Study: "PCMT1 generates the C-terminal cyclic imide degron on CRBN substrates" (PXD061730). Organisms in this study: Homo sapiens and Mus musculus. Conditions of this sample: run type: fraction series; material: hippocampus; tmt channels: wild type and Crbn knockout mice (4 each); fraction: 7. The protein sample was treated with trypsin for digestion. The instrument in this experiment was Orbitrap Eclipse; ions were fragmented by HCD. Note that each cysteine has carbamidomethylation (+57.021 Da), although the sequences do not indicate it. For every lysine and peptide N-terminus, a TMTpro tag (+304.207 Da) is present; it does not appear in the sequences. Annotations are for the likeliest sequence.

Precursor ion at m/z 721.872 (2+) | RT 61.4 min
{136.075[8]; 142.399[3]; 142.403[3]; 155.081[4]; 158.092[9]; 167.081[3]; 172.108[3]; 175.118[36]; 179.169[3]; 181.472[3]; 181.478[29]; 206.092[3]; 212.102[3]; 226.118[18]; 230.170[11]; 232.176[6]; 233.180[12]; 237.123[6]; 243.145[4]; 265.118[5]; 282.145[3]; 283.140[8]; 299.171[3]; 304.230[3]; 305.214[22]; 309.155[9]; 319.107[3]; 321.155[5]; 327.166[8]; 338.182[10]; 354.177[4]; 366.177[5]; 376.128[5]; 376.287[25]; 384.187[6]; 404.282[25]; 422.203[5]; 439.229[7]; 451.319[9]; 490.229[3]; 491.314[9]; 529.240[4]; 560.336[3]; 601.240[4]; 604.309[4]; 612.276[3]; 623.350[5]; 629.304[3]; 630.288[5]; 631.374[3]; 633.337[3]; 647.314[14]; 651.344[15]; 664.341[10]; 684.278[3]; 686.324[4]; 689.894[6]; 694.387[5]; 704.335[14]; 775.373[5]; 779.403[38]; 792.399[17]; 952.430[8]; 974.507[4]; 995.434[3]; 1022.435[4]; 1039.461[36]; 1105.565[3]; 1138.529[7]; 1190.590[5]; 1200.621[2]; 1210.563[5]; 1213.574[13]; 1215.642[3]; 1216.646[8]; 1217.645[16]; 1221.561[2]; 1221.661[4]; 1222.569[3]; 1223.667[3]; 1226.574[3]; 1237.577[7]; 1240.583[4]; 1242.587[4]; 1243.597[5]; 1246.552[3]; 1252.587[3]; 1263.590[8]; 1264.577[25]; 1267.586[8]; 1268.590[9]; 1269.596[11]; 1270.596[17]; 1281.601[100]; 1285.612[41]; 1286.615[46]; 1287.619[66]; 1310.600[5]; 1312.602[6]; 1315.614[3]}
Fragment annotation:
175.12 y1 +R
338.18 y2 +Y
439.23 y3 +T
664.34 y5 +PQ
792.40 y7 +AG
952.43 y8 +C
1039.46 y9 +S
404.28 b1 +V
491.31 b2 +S
651.34 b3 +C
779.40 b5 +AG
1105.57 b8 +PQT
158.09 y1-NH3
321.16 y2-NH3
422.20 y3-NH3
647.31 y5-NH3
704.34 y6-NH3
775.37 y7-NH3
1022.44 y9-NH3
633.34 b3-H2O
376.29 a1
623.35 a3
226.12 int AGP
283.14 int GPQ
309.16 int PQT-H2O
319.11 int SCA
327.17 int PQT
354.18 int AGPQ
376.13 int SCAG
384.19 int GPQT
490.23 int PQTY
136.08 imm. Y
305.21 intact tag
Rank 1: VSCAGPQTYR - 99%
Mods: only the fixed ones; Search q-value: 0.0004; From protein: Zinc finger RNA binding protein 2 (Zfr2, E9Q5M4); Protein positions: 212-221; Measured neutral mass: 1441.729 Da; Order not shown by the fragments: A4-G5, P6-Q7